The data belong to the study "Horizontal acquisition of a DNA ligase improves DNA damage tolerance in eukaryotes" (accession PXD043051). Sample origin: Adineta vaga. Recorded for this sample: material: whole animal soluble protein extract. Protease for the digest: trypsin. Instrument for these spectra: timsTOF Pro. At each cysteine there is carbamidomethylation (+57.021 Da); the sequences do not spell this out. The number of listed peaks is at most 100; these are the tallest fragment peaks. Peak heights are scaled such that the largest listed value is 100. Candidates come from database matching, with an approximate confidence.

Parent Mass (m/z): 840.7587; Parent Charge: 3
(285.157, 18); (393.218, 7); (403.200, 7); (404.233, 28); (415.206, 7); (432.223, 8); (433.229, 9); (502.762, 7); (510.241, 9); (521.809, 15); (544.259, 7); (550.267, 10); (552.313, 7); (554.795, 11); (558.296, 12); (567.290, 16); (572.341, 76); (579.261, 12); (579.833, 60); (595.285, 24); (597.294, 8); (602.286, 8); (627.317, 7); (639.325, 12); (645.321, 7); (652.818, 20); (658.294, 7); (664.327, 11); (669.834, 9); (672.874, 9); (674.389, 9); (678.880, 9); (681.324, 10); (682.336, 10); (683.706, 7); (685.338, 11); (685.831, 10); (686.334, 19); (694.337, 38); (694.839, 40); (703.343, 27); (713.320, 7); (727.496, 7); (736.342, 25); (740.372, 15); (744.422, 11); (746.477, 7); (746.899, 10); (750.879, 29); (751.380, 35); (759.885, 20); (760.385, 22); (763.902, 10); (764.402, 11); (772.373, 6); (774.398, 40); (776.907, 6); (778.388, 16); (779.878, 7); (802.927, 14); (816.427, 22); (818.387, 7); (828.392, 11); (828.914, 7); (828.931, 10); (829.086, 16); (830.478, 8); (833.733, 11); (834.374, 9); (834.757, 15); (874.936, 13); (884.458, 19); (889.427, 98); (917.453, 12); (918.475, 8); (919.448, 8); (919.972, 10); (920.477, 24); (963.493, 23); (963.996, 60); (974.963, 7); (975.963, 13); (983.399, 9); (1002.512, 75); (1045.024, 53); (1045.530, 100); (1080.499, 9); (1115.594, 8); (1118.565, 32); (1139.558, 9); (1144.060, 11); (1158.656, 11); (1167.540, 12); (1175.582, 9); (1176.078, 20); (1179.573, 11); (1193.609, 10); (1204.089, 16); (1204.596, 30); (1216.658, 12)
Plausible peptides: no confident match
Neutral mass: 2519.254 Da